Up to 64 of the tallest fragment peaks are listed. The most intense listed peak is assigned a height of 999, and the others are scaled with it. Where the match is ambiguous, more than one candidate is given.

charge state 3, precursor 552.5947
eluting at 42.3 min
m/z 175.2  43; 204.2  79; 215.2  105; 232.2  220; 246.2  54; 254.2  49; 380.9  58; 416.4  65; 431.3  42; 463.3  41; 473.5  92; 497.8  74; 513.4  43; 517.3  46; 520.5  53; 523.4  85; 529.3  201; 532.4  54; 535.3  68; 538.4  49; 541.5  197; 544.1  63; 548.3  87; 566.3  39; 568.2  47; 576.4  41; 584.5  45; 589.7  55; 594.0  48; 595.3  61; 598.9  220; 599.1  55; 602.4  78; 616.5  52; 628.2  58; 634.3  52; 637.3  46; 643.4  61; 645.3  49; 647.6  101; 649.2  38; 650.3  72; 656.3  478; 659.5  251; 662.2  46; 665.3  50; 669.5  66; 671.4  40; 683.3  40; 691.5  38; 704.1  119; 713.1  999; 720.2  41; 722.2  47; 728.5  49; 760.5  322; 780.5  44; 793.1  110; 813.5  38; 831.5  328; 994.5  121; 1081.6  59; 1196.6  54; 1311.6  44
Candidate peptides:
#1 AC(cam)LDDSYATGEGLKR	high, 99%
PTMs: carbamidomethylation on C2; Explained intensity: 68%; Bonds covered: 12 of 14; From protein: IQ motif and SEC7 domain-containing protein 1 isoform X1 (IQSEC1, A0ABM5FK67); Location: 1046-1060; Measured neutral mass: 1654.762 Da; Order not fixed by the main ion series: G12-K14
Peaks accounted for:
y1: 175.2
y4: 473.5
y5: 602.4
y6: 659.5
y7: 760.5
y7^2: 380.9
y8: 831.5
y9: 994.5
y9^2: 497.8
y10: 1081.6
y10^2: 541.5
y11: 1196.6
y11^2: 598.9
y12: 1311.6
y12^2: 656.3
y13^2: 713.1
y14^2: 793.1
y14^3: 529.3
b2: 232.2
b6: 662.2
y5-H2O: 584.5
y12-H2O^2: 647.6
y13-H2O^2: 704.1
a2: 204.2
a6: 634.3

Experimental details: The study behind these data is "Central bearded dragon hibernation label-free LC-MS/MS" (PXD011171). In terms of species, the sample is from Pogona vitticeps. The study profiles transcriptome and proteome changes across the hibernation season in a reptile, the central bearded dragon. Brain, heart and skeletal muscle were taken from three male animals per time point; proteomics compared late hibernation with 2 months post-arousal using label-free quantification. Enzymatic digestion was performed using trypsin. The peptides were measured on Orbitrap Fusion Lumos. Expect fragment mass errors of up to 0.5 m/z.